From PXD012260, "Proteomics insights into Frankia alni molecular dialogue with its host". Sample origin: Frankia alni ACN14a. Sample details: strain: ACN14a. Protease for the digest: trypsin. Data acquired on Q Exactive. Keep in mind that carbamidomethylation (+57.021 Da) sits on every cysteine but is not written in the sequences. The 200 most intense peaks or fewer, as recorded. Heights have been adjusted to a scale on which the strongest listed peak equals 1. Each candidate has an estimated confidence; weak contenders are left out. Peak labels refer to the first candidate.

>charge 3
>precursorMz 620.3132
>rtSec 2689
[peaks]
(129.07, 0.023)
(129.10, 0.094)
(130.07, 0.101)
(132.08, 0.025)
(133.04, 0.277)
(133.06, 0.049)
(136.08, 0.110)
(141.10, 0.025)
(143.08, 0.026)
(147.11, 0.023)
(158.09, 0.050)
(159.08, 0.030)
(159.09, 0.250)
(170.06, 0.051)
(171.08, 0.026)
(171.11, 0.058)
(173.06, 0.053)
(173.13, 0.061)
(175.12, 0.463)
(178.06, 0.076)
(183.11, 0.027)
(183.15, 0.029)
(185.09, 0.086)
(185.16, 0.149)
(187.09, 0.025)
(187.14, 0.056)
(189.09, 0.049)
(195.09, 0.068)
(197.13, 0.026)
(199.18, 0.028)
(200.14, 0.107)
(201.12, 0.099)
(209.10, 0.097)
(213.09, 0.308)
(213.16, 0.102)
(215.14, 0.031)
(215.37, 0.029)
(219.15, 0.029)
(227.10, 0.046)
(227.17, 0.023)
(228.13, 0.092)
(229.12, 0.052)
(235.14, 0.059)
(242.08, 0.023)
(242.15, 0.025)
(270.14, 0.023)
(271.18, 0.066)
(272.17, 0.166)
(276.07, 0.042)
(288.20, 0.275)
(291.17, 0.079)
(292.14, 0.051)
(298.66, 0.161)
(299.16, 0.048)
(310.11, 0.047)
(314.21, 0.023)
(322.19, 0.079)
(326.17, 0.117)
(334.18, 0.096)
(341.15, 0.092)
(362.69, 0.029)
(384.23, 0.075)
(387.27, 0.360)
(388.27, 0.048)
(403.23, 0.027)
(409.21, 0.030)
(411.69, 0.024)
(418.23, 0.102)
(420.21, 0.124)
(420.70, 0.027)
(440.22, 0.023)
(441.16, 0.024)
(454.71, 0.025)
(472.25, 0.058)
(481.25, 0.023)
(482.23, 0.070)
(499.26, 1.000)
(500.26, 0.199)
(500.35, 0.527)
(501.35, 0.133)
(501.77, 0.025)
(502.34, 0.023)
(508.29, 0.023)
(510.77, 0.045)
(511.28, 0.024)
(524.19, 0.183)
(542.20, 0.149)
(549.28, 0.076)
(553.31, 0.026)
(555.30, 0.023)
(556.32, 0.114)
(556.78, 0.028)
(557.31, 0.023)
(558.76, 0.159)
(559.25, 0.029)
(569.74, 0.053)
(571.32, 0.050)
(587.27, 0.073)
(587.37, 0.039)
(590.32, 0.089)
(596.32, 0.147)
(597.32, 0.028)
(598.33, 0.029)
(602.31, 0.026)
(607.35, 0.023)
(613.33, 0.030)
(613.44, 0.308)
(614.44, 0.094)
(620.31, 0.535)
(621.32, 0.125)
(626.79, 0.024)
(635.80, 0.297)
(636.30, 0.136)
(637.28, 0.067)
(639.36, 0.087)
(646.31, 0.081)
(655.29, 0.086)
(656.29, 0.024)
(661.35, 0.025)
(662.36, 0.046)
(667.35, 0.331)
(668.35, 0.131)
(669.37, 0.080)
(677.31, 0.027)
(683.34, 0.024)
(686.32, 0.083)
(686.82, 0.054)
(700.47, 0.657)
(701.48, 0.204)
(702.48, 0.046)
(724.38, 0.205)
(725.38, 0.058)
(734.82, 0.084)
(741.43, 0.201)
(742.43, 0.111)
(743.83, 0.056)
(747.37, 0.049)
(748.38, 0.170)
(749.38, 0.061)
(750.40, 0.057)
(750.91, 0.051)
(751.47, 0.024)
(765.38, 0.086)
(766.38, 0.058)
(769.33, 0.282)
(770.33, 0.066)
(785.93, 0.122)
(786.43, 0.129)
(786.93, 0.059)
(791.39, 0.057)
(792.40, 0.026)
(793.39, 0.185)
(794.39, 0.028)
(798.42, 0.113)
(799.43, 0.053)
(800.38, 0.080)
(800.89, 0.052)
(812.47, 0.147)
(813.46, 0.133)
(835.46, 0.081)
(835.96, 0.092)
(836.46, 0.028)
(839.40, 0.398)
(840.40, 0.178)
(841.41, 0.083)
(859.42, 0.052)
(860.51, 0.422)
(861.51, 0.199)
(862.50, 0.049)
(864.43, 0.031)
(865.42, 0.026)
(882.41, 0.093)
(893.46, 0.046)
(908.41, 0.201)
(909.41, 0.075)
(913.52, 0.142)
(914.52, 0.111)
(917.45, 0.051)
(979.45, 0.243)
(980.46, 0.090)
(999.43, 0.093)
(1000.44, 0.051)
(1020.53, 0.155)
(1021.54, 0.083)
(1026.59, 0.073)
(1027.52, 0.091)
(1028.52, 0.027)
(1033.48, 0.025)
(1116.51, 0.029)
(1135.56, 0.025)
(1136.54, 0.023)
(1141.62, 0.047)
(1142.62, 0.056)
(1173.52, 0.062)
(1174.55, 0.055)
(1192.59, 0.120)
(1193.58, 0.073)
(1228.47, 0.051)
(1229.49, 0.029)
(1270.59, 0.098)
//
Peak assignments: y1 +R = 175.12, y2 +L = 288.20, y3 +V = 387.27, y4 +L = 500.35, y5 +L = 613.44, y6 +S = 700.47, y7 +C = 860.51, y8 +C = 1020.53, y8²⁺ = 510.77, y9 +D = 1135.56, y10 +G = 1192.59, b3 +RLN = 384.23, b4 +D = 499.26, b5 +P = 596.32, b5²⁺ = 298.66, b6 +A = 667.35, b6²⁺ = 334.18, b7 +G = 724.38, b7²⁺ = 362.69, b8 +D = 839.40, b8²⁺ = 420.21, b9 +C = 999.43, y1-NH3 = 158.09, y2-NH3 = 271.18, y8-H2O²⁺ = 501.77, b4-H2O = 481.25, b4-NH3 = 482.23, b8-NH3²⁺ = 411.69, a6 = 639.36, precursor³⁺ = 620.31, int. AG = 129.07, int. GD = 173.06, int. SL-CO = 173.13, int. SL-H2O = 183.11, int. DP-CO = 185.09, int. LV-CO = 185.16, int. LL-CO = 199.18, int. LN-CO = 200.14, int. SL = 201.12, int. DP = 213.09, int. LV = 213.16, int. LL = 227.17, int. LN = 228.13, int. DC = 276.07, int. SLL = 314.21, int. DPAG = 341.15, int. LNDP = 440.22, imm(C(cam)) = 133.04, b5²⁺ 13C = 299.16, y3 13C = 388.27, b8²⁺ 13C = 420.70, b4 13C = 500.26, y4 13C = 501.35, y8²⁺ 13C = 511.28, b5 13C = 597.32, b6 13C = 668.35, y6 13C = 701.48, y6 13C2 = 702.48, b7 13C = 725.38, b8 13C = 840.40, b8 13C2 = 841.41, y7 13C = 861.51, b9 13C = 1000.44, y8 13C = 1021.54
Peptide candidates:
1. RLNDPAGDCCSLLVLR | 0.99
Chemical formula: C76H131N25O25S2 | Monoisotopic mass: 1857.9189 Da | Precursor error: -0.6 ppm | Intensity explained: 51% | Bond coverage: 13 of 15 | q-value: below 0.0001 | From protein: L-alanine:N-amidino-3-keto-scyllo-inosamine aminotransferase (FRAAL4640, Q0RGV4) | Species: Frankia alni